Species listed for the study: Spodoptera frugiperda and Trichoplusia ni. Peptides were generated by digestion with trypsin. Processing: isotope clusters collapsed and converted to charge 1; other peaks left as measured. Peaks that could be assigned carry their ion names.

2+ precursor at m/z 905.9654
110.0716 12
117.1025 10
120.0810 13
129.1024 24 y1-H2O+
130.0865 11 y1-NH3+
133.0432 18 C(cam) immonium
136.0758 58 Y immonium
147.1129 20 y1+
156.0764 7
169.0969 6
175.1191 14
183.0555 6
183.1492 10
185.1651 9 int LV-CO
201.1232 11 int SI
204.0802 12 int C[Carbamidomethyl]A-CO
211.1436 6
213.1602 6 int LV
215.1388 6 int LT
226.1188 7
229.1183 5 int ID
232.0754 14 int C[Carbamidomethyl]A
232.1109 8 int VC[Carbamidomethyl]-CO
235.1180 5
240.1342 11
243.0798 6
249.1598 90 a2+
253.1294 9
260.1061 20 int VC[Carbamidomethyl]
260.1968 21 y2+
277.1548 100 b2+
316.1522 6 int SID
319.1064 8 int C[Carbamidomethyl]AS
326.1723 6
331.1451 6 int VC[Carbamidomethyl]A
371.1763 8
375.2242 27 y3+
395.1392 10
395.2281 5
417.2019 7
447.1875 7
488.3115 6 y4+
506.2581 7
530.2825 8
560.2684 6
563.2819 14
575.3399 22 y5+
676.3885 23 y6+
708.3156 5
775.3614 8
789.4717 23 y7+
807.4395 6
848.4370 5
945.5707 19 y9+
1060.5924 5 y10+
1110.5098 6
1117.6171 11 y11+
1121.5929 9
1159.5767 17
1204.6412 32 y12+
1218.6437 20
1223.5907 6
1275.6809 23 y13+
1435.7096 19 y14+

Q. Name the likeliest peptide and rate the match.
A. {"YLVC[Carbamidomethyl]ASGDGVLTSIDLK": "very strong"}

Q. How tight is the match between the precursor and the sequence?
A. Error -1.1 ppm vs. calculated m/z 905.9664.

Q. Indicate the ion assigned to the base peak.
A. Ion b2+ is the peak at m/z 277.1548: the first 2 residues (YL), charge 1+.

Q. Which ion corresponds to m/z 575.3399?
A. At m/z 575.3399 the ion is y5+, which denotes the last 5 residues (SIDLK), charge 1+.